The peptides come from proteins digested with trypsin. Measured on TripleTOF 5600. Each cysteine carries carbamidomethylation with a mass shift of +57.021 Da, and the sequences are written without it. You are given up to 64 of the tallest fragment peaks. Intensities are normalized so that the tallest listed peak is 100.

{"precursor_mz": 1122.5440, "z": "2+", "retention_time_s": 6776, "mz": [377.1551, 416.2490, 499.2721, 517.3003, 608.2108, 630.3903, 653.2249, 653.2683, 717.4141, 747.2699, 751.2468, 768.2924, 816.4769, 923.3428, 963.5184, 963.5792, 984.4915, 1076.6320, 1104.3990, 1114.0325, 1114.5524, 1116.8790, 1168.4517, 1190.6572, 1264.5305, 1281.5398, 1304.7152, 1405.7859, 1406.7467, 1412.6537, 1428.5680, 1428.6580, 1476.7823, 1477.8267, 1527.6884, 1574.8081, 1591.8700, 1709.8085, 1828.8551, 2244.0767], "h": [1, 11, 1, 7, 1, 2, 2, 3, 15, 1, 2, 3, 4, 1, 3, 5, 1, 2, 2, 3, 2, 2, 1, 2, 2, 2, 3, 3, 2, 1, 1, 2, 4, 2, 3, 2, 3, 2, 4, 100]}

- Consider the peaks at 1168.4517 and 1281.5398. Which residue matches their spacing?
  Gap of 113.0881 observed, consistent with residue mass 113.0841 for leucine or isoleucine (L/I).

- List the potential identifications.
  FEDNFDATNNLFVSITPATK
ID confidence: 99%
Other candidates: none

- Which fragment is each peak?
  416.2490: y4 | 517.3003: y5 | 630.3903: y6 | 653.2683: b5 | 717.4141: y7 | 751.2468: b6-17 | 768.2924: b6 | 816.4769: y8 | 923.3428: b8-17 | 984.4915: y18(2+) | 1076.6320: y10 | 1114.0325: precursor-17(2+) | 1168.4517: b10 | 1190.6572: y11 | 1264.5305: b11-17 | 1281.5398: b11 | 1304.7152: y12 | 1405.7859: y13 | 1476.7823: y14 | 1527.6884: b13 | 1574.8081: y15-17 | 1709.8085: b15-18 | 1828.8551: b16 | 2244.0767: precursor

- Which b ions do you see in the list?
  b5, b6, b10, b11, b13 and b16.

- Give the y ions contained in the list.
  y4, y5, y6, y7, y8, y10, y11, y12, y13, y14 and y18.